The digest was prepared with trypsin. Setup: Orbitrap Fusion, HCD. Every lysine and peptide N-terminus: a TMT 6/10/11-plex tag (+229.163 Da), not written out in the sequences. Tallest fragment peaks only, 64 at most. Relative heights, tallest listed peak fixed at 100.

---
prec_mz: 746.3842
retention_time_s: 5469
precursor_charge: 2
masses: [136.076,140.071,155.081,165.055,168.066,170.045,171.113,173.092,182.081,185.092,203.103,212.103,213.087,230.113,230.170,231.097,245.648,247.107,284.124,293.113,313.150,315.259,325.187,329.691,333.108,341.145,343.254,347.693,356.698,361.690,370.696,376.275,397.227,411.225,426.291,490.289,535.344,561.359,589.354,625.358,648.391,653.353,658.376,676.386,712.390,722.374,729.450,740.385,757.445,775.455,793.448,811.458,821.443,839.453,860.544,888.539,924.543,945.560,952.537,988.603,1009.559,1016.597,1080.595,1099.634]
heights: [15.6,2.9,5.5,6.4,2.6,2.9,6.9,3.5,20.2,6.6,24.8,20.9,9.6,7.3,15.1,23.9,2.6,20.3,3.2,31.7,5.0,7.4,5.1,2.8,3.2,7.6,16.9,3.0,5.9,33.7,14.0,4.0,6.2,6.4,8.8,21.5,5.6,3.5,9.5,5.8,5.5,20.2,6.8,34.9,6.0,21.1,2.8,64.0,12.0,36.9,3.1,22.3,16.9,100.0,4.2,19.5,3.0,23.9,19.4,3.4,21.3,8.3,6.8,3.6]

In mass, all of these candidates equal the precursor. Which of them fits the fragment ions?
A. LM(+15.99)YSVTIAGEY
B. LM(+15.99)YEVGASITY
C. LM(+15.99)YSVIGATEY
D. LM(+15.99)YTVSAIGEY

LM(+15.99)YSVIGATEY, candidate C.

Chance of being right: 0.99
Ion assignments: immonium Y (136.076), int AT-H2O (155.081), int IG (171.113), int AT (173.092), y1 (182.081), int TE-CO (203.103), int GAT-H2O (212.103), int TE-H2O (213.087), int GAT (230.113), intact tag (230.170), int TE (231.097), y2-H2O (293.113), a1 (315.259), b1 (343.254), b2-CH4SO (426.291), b2 (490.289), b3-CH4SO (589.354), a3 (625.358), b3 (653.353), b4-CH4SO (676.386), a4 (712.390), b4-H2O (722.374), b4 (740.385), b5-CH4SO (775.455), a5 (811.458), b5-H2O (821.443), b5 (839.453), b6-CH4SO (888.539), a6 (924.543), b7-CH4SO (945.560), b6 (952.537), b7 (1009.559), b8-CH4SO (1016.597), b8 (1080.595)